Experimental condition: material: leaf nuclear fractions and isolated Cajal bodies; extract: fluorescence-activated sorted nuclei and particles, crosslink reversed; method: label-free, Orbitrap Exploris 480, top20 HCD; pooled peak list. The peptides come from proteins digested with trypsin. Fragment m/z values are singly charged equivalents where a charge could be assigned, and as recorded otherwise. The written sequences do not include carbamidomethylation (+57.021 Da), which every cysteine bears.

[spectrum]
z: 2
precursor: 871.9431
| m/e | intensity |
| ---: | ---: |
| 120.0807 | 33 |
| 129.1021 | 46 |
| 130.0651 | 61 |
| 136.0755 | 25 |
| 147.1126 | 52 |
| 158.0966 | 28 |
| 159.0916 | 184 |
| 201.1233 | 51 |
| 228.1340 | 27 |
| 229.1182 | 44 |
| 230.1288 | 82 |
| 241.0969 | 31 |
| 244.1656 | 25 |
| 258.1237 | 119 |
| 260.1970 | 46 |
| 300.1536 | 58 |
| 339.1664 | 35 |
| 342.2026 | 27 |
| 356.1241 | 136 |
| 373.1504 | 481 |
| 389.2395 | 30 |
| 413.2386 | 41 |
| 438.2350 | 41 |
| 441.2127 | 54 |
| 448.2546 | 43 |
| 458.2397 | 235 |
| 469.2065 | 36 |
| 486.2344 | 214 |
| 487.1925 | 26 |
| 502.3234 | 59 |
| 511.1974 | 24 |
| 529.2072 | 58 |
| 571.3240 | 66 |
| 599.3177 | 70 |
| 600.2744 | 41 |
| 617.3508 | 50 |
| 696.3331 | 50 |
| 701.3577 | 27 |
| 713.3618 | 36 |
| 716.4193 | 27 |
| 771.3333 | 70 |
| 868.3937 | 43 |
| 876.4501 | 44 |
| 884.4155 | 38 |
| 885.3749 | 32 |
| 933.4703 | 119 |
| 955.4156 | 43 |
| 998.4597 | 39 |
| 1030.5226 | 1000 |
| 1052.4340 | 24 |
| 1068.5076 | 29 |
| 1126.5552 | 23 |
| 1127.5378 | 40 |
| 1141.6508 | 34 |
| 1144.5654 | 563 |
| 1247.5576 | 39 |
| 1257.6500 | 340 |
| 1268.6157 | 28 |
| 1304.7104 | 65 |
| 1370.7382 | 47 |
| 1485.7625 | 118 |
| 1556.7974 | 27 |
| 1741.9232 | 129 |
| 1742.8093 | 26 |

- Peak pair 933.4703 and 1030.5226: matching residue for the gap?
  The gap equals 97.0523 and corresponds to proline (P), which has a residue mass of 97.0528.

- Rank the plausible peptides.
  1) WADIINPGCVDIELK [99%]

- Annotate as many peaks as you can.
  y1-18 at 129.1021 | y1 at 147.1126 | Imm-W at 159.0916 | int DI-28 at 201.1233 | int IN at 228.1340 | int DI at 229.1182 | a2 at 230.1288 | b2 at 258.1237 | y2 at 260.1970 | int ADI at 300.1536 | int DII at 342.2026 | b3 at 373.1504 | y3 at 389.2395 | int ADII at 413.2386 | a4 at 458.2397 | b4 at 486.2344 | y4 at 502.3234 | int PGCVD at 529.2072 | a5 at 571.3240 | b5 at 599.3177 | y5 at 617.3508 | b6-17 at 696.3331 | b6 at 713.3618 | y6 at 716.4193 | y7 at 876.4501 | y8 at 933.4703 | y9 at 1030.5226 | y10-17 at 1127.5378 | y10 at 1144.5654 | y11 at 1257.6500 | y12 at 1370.7382 | y13 at 1485.7625 | y14 at 1556.7974